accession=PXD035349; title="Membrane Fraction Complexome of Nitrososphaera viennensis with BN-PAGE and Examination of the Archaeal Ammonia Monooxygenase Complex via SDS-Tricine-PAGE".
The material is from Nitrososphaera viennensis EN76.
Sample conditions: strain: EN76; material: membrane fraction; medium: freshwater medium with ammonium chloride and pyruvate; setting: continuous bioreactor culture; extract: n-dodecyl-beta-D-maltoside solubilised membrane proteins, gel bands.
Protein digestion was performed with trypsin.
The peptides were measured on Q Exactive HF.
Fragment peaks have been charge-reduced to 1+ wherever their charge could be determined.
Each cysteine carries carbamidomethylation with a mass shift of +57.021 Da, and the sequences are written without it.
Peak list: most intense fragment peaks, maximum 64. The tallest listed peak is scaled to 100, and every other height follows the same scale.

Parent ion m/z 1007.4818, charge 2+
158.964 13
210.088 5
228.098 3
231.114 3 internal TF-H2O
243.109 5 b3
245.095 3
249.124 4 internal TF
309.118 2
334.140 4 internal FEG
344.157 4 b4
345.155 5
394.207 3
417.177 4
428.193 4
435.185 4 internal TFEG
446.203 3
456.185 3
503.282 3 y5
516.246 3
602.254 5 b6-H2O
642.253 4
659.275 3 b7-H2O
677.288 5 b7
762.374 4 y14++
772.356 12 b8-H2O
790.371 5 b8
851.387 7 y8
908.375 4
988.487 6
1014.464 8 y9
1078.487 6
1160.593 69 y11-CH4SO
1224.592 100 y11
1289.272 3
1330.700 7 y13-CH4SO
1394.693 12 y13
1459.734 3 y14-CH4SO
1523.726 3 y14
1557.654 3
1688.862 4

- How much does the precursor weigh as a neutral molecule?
  The neutral mass is 2012.949 Da, from (m/z − 1.00728) × 2.

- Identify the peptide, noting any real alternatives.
  GGQTFEGIPIYSNM[Oxidation]ADAVK (confidence 99%)